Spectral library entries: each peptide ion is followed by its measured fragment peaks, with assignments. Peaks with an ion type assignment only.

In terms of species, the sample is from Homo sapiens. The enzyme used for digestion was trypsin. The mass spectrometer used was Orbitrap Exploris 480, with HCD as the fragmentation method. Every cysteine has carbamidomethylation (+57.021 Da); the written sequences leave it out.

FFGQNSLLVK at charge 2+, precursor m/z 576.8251
120.081 100 imm F
129.102 5 y1-H2O
130.086 6 y1-NH3
147.113 10 y1
177.104 2 internal FG-CO
186.088 6 internal GQ
201.124 3 internal SL
202.084 1 internal NS
205.098 2 internal FG
246.181 5 y2
267.149 38 a2
295.145 7 b2
314.210 1 internal SLL
315.167 3 internal NSL
333.157 5 internal FGQ
352.168 2 b3
359.265 5 y3
387.161 2 internal GQNS
428.248 2 internal NSLL
472.347 2 y4
559.386 2 y5
656.395 1 y6-NH3
673.428 6 y6
784.455 2 y7-NH3
801.492 2 y7
841.480 5 y8-NH3
858.504 36 y8
1005.565 7 y9
Confidence in the match: 99%